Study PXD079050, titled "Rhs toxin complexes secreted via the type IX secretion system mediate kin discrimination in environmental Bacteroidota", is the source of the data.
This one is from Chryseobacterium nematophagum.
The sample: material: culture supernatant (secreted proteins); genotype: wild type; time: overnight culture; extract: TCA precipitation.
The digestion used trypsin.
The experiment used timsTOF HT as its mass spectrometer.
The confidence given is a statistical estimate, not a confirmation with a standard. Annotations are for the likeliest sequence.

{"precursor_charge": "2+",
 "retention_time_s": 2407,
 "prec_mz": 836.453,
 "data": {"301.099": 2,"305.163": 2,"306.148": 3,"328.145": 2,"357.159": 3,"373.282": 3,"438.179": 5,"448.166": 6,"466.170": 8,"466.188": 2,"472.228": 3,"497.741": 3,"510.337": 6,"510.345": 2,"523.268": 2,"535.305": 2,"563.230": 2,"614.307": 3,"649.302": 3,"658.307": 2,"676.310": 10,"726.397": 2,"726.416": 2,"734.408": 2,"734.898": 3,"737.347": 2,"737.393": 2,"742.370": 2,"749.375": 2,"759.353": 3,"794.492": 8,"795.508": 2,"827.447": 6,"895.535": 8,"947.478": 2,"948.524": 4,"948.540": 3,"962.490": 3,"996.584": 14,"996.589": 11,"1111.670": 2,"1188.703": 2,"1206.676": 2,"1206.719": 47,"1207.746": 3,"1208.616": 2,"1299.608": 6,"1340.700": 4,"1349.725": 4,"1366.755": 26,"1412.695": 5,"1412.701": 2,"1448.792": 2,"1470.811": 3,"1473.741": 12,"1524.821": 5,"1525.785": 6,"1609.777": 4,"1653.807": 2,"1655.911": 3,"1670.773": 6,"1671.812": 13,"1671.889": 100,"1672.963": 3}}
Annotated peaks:
ion	m/z
y3 +ILK	373.282
y4 +H	510.337
y7 +GNL	794.492
y8 +T	895.535
y9 +T	996.584
y11 +PI	1206.719
y12 +C(+57.02)	1366.755
y13^2+ +T	734.408
y14 +G	1524.821
b3 +FGT	306.148
b4 +C(+57.02)	466.170
b5 +P	563.230
b6 +I	676.310
b12	1299.608
b13 +I	1412.701
b14 +L	1525.785
y11-18	1188.703
y12-17	1349.725
b4-18	448.166
b6-18	658.307
b7-18	759.353
a4	438.179
precursor-18^2+	827.447
precursor	1671.889
Best hit: FGTC(+57.02)PITTGNLHILK - very high, 99%
Modifications: carbamidomethylation on C4 | Chemical formula: C75H122N20O21S | Matched intensity: 68% | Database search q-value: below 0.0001 | Observed mass: 1670.891 Da | Order taken from the database: G9-L11